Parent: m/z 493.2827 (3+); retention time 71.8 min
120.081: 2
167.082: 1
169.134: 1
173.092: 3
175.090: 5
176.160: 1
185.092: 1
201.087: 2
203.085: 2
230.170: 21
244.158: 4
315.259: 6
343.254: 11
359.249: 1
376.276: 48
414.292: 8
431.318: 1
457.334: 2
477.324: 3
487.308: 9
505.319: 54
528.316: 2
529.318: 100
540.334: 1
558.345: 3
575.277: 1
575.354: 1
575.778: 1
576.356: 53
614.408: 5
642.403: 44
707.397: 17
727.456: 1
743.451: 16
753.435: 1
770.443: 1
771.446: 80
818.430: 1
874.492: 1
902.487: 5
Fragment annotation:
int AE-CO 173.09
int MA-CO 175.09
int AE 201.09
int MA 203.09
tag ion 230.17
y2-H2O++ 244.16
a1 315.26
b1 343.25
y1-NH3 359.25
y1 376.28
b2 414.29
y2-H2O 487.31
y2 505.32
b3 529.32
y3-H2O 558.35
y3 576.36
a4 614.41
b4 642.40
y4 707.40
a5 743.45
b5-H2O 753.44
b5 771.45
y5-H2O 818.43
a6 874.49
b6 902.49
Call: [TMT6plex]-IADLEMAEK[TMT6plex]
Conf.: secure, 99%
Mods: a TMT 6/10/11-plex tag on the N-terminus and a TMT 6/10/11-plex tag on K9; Precursor mass error: -0.1 ppm; Matched intensity: 96%; Bond coverage: 8 of 8; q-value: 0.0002; Protein: T-complex protein 1 subunit beta (CCT2, Q9W392); Observed mass: 1476.826 Da; Order not fixed by the main ion series: none

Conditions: The sample was taken from Drosophila melanogaster. The sample: run type: fraction series; strain: w1118; material: thorax (skeletal muscle), male; mixed conditions: age 1 week and 8 weeks; fraction: 14. Enzyme used for proteolysis: trypsin. Peptides were fragmented with HCD and the spectra were recorded on Orbitrap Fusion.